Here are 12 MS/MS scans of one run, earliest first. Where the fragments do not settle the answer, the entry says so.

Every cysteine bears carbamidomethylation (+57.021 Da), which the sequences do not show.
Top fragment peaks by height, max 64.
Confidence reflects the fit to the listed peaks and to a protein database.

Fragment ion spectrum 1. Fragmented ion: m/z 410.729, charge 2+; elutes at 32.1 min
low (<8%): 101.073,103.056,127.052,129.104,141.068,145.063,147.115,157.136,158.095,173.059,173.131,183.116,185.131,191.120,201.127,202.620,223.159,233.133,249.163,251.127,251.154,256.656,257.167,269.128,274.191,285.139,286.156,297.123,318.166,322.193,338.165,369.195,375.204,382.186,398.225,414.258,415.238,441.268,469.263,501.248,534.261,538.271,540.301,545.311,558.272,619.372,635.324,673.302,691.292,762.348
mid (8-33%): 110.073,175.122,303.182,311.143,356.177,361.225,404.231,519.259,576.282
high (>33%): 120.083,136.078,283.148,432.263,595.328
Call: ALPYAER selected as M+1
Match probability: 35%
Other contenders: something else, probability 65%
Fragment assignments:
175.122,y1
375.204,y3
538.271,y4
635.324,y5
318.166,y5++
185.131,b2
158.095,y1-NH3
286.156,y2-H2O
157.136,a2
136.078,imm Y

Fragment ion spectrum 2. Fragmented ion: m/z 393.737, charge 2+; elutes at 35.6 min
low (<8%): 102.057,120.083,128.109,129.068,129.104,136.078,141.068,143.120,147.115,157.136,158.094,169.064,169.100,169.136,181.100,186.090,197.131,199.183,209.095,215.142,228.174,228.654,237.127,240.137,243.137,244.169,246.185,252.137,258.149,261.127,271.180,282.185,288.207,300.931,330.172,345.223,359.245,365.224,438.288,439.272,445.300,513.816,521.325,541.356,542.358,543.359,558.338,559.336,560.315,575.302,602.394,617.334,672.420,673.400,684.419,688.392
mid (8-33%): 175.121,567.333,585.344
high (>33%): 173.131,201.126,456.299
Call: SLEPALR selected as M+1
Match probability: 98%
Other contenders: none in contention
Fragment assignments:
175.121,y1
288.207,y2
359.245,y3
456.299,y4
228.654,y4++
585.344,y5
201.126,b2
330.172,b3
158.094,y1-NH3
271.180,y2-NH3
438.288,y4-H2O
439.272,y4-NH3
567.333,y5-H2O
173.131,a2
169.100,internal PA
215.142,internal LE-CO
243.137,internal LE
282.185,internal PAL
102.057,imm E

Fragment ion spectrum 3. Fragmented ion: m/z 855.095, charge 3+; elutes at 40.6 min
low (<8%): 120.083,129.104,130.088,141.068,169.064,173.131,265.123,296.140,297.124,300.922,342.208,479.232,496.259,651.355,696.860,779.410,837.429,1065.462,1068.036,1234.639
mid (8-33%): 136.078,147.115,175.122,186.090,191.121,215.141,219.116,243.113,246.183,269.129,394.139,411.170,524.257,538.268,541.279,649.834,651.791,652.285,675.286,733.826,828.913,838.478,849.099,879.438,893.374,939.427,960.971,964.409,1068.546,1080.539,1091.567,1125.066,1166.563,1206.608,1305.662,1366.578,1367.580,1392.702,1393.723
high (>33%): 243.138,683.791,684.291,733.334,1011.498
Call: ANGANITYTTYSVDSDEEKGTVVK selected as M+1
Match probability: 99%
Other contenders: none in contention
Fragment assignments:
147.115,y1
246.183,y2
173.131,y3++
1091.567,y10
1206.608,y11
1305.662,y12
1392.702,y13
696.860,y13++
828.913,y15++
879.438,y16++
960.971,y17++
1011.498,y18++
1068.036,y19++
1125.066,y20++
186.090,b2
243.113,b3
541.279,b6
129.104,y1-H2O
130.088,y1-NH3
215.141,y4-NH3++
169.064,b2-NH3
296.140,b4-H2O
297.124,b4-NH3
411.170,b5-NH3
524.257,b6-NH3
136.078,imm Y
1068.546,y19++ 13C

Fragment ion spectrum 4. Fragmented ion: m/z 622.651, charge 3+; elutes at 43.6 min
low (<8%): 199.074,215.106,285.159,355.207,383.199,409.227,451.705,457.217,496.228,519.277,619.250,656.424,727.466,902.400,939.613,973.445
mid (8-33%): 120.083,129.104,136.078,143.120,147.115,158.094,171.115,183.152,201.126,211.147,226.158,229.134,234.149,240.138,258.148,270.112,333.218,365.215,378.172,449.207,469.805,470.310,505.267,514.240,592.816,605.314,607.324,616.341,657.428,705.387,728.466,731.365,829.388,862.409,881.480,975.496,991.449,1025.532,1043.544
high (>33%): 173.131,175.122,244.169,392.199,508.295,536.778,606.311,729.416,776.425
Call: EFKDN(+0.98)GIDAVAVTGDVSK
Match probability: 90%
Other contenders: none in contention
Fragment assignments:
147.115,y1
234.149,y2
333.218,y3
505.267,y5
606.311,y6
705.387,y7
776.425,y8
616.341,y13++
731.365,y15++
991.449,b9
496.228,b9++
129.104,y1-H2O
1043.544,y11-H2O
902.400,b8-H2O
451.705,b8-H2O++
973.445,b9-H2O
240.138,internal VTG-H2O
258.148,internal VTG
120.083,imm F

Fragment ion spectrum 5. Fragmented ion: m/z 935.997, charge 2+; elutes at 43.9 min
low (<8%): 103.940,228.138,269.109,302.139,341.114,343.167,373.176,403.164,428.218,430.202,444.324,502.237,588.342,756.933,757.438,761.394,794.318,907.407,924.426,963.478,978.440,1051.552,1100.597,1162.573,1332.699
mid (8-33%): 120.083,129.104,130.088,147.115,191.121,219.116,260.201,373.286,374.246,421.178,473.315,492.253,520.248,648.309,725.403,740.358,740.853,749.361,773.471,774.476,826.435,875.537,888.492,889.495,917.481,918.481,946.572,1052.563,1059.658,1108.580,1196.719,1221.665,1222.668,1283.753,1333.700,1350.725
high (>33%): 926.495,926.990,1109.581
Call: QNDASASHLATTTQALLK selected as M+1
Match probability: 95%
Other contenders: none in contention
Fragment assignments:
147.115,y1
260.201,y2
373.286,y3
444.324,y4
774.476,y7
875.537,y8
946.572,y9
1059.658,y10
1196.719,y11
1283.753,y12
756.933,y15++
924.426,b9
749.361,b15++
129.104,y1-H2O
130.088,y1-NH3
341.114,b3-NH3
794.318,b8-NH3
907.407,b9-NH3
978.440,b10-NH3
740.358,b15-H2O++
740.853,b15-NH3++
926.495,parent-H2O++
926.990,parent-NH3++
757.438,y15++ 13C

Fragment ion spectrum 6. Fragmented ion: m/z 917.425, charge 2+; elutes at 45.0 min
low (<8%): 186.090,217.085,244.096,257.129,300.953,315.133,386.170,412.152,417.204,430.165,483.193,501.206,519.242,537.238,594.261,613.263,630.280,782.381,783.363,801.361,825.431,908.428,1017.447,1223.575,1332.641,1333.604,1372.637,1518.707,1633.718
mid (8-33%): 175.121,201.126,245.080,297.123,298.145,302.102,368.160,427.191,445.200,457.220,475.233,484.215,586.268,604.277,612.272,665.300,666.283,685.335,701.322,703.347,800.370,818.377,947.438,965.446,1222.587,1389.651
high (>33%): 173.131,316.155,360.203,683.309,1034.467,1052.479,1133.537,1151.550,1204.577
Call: unknown

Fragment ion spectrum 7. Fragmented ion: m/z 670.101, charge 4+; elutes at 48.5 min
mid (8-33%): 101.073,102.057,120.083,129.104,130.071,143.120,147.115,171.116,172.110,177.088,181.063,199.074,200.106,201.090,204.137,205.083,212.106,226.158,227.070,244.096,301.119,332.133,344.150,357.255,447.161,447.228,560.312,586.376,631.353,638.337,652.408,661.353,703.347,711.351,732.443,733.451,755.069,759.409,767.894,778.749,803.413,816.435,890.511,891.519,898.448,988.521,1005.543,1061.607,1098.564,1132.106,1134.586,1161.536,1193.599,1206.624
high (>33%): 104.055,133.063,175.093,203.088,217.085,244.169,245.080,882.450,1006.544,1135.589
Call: DEVAPEELAHEKEVLTQQALNEGK
Match probability: 90%
Other contenders: none in contention
Fragment assignments:
147.115,y1
204.137,y2
447.228,y4
560.312,y5
631.353,y6
759.409,y7
988.521,y9
1132.106,y20++
755.069,y20+++
778.749,y21+++
245.080,b2
344.150,b3
129.104,y1-H2O
227.070,b2-H2O
217.085,a2
301.119,internal NEG
101.073,imm Q
102.057,imm E

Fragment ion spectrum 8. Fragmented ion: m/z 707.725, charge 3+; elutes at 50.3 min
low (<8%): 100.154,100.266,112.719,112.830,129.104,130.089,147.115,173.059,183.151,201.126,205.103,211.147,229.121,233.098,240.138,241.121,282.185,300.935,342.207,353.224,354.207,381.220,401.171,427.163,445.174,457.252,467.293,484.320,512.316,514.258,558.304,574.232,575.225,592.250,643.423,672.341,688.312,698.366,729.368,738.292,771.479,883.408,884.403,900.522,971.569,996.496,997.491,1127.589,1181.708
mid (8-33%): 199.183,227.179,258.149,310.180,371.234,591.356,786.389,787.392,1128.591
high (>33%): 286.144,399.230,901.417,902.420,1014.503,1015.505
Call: QWFVKM(+15.99)TPLAEQALALQK selected as M+3
Match probability: 45%
Other contenders: Q(+0.98)WFVKM(+15.99)TPLAEQALALQK selected as M+2, probability 30%; something else, probability 25%
Fragment assignments (best match):
147.115,y1
643.423,y6
771.479,y7
900.522,y8
971.569,y9
1181.708,y11
591.356,y11++
129.104,y1-H2O
130.089,y1-NH3
258.149,y2-NH3
371.234,y3-NH3

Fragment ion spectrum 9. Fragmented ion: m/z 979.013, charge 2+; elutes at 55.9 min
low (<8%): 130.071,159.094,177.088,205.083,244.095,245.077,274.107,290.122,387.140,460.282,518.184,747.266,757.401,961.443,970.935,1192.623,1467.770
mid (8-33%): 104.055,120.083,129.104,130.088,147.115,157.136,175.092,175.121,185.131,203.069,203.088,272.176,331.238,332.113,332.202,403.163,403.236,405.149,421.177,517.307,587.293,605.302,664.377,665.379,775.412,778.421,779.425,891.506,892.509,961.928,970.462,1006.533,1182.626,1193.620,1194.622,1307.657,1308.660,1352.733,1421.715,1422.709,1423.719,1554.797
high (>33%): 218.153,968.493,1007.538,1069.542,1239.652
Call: AIFASDLGLTPSND(-18.01)GEVIR
Match probability: 40%
Other contenders: AIFASDLGLTPS(-18.01)NDGEVIR, probability 25%; AIFASDLGLTPSNDGE(-18.01)VIR, probability 20%; something else, probability 15%
Fragment assignments (best match):
175.121,y1
968.493,y9
1069.542,y10
1182.626,y11
1239.652,y12
1352.733,y13
1467.770,y14
1554.797,y15
185.131,b2
332.202,b3
403.236,b4
605.302,b6
775.412,b8
587.293,b6-H2O
757.401,b8-H2O
157.136,a2
274.107,internal ASD
421.177,internal FASD
120.083,imm F

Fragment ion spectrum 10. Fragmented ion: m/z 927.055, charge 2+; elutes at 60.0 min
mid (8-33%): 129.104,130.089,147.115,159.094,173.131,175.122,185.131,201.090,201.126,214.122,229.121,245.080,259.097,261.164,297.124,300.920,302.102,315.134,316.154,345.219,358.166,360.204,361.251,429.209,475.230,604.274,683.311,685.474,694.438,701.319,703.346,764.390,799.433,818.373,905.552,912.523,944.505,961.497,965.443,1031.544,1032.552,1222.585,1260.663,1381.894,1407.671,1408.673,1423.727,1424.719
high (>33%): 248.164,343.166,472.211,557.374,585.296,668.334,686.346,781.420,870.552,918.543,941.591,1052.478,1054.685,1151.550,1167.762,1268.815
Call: (+43.01)-AVEELTLIAGQKPVITK
Match probability: 90%
Other contenders: none in contention
Fragment assignments:
147.115,y1
248.164,y2
361.251,y3
557.374,y5
685.474,y6
870.552,y8
941.591,y9
1054.685,y10
1167.762,y11
1268.815,y12
1381.894,y13
214.122,b2
343.166,b3
472.211,b4
585.296,b5
686.346,b6
799.433,b7
912.523,b8
129.104,y1-H2O
130.089,y1-NH3
668.334,b6-H2O
781.420,b7-H2O
918.543,parent-NH3++
185.131,internal IA
201.126,internal VE-CO
229.121,internal VE
259.097,internal EE
358.166,internal VEE

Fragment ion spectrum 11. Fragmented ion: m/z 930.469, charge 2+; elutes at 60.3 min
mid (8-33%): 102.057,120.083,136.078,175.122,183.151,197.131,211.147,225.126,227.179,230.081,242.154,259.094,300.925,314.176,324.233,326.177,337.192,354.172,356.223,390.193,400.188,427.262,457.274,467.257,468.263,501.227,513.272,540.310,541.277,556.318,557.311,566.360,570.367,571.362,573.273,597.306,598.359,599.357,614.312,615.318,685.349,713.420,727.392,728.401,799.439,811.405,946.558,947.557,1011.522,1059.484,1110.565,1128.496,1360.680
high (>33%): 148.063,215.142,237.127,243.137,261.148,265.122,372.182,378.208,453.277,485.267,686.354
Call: TYIYTTDNSSPLLELE selected as M+1
Match probability: 90%
Other contenders: none in contention
Fragment assignments:
148.063,y1
261.148,y2
390.193,y3
713.420,y6
265.122,b2
378.208,b3
541.277,b4
1059.484,b9
243.137,y2-H2O
372.182,y3-H2O
485.267,y4-H2O
598.359,y5-H2O
1128.496,b10-H2O
237.127,a2
183.151,internal PL-CO
211.147,internal PL
227.179,internal LL
230.081,internal DN
324.233,internal PLL
356.223,internal LLE
453.277,internal PLLE
566.360,internal PLLEL
102.057,imm E
136.078,imm Y
599.357,y5-H2O 13C

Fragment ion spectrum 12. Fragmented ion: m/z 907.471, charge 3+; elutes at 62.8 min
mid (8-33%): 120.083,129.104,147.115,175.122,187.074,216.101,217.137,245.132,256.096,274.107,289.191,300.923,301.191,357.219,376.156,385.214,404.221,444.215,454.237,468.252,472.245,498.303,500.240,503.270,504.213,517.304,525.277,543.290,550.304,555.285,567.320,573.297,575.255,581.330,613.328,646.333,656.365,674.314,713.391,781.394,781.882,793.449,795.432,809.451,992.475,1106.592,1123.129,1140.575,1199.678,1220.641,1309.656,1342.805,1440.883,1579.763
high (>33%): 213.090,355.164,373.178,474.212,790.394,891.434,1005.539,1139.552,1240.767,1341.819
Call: ASGIDVIGLGAGEPDFNTPDYILDAAK selected as M+1
Match probability: 90%
Other contenders: none in contention
Fragment assignments:
147.115,y1
289.191,y3
404.221,y4
517.304,y5
793.449,y7
1005.539,y9
503.270,y9++
1106.592,y10
1220.641,y11
1579.763,y14
790.394,y14++
216.101,b3
444.215,b5
543.290,b6
656.365,b7
713.391,b8
129.104,y1-H2O
781.394,y14-H2O++
781.882,y14-NH3++
525.277,b6-H2O
355.164,internal AGEP
373.178,internal SGID
376.156,internal PDY
385.214,internal GIDV
575.255,internal PDFNT
120.083,imm F

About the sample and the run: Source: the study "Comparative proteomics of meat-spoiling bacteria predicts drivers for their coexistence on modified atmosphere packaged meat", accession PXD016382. The peptides result from digestion with trypsin. MS instrument: Q Exactive HF-X | fragmentation: HCD.